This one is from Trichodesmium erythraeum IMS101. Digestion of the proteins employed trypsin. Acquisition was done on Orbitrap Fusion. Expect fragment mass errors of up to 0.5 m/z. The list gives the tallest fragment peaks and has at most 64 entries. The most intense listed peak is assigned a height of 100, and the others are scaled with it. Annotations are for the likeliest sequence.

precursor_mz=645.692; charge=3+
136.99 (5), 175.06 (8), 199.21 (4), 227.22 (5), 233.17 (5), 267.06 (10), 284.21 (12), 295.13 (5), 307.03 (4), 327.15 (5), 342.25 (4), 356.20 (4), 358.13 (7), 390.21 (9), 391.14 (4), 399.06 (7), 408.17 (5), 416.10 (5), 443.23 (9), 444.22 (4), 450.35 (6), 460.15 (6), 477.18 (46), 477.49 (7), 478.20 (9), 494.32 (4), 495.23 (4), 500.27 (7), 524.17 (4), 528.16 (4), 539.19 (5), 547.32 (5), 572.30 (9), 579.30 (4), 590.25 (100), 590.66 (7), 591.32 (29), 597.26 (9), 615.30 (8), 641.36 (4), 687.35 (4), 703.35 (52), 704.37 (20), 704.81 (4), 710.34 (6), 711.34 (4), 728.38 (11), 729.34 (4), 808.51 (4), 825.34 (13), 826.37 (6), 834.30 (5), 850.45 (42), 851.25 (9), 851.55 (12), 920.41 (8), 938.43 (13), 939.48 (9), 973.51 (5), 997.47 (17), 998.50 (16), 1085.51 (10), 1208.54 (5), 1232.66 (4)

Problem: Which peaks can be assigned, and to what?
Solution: {"y5": 590.25, "y6": 703.35, "y4": 477.18, "y7": 850.45, "y6 isotope": 704.37, "y8": 997.47, "b9": 938.43, "b8": 825.34, "b3": 284.21, "b7": 728.38, "b10": 1085.51, "b3-NH3": 267.06, "y3": 390.21, "y5-H2O": 572.30, "b9 isotope": 939.48, "y1": 175.06, "b9-H2O": 920.41, "y4-NH3": 460.15, "b7-H2O": 710.34, "b5-H2O": 494.32, "b7 isotope": 729.34, "b6": 641.36, "b11": 1232.66}

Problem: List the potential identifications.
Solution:
* LGLLDESPIFFILSNTR, almost certain, 99%